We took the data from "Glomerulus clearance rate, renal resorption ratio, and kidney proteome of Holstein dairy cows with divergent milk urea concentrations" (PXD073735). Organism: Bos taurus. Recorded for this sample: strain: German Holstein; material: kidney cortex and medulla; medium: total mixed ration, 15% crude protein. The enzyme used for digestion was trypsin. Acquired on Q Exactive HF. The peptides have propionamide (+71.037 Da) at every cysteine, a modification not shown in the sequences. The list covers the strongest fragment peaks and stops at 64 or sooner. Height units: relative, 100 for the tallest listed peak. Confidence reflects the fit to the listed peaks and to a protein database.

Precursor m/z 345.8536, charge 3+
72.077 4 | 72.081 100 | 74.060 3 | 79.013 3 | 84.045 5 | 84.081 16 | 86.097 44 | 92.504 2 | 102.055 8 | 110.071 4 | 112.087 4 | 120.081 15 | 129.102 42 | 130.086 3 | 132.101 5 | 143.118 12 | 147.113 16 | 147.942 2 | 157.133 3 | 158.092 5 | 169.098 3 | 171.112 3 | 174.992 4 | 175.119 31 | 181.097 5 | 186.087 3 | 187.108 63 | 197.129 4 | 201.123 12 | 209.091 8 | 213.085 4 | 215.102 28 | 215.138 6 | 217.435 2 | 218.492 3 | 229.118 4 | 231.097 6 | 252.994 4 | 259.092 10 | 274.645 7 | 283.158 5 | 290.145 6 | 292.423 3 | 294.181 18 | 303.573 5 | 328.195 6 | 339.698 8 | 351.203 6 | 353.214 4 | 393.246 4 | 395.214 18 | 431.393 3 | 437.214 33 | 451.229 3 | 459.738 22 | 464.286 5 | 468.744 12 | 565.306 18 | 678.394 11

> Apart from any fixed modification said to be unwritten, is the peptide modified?
Negative.

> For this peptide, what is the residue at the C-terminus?
Arginine, written R.

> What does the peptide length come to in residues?
The peptide has 8 residues.

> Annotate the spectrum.
175.119 is y1+, 290.145 is y2+, 437.214 is y3+, 565.306 is y4+, 283.158 is y4++, 678.394 is y5+, 339.698 is y5++, 468.744 is y7++, 229.118 is b2+, 158.092 is y1-NH3+, 274.645 is y4-NH3++, 395.214 is y6-H2O++, 459.738 is y7-H2O++, 201.123 is a2+, 231.097 is internal-EE-CO, 259.092 is internal-EE, 72.081 is immonium V, 84.045 is immonium E-H2O, 84.081 is immonium K-NH3, 86.097 is immonium L/I, 102.055 is immonium E, 112.087 is immonium R-NH3, 120.081 is immonium F

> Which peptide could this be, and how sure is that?
VEELKFDR, probability 0.99

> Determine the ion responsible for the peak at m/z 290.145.
The signal at m/z 290.145 corresponds to y2+, namely the last 2 residues (DR), charge 1+.

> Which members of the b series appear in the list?
b2.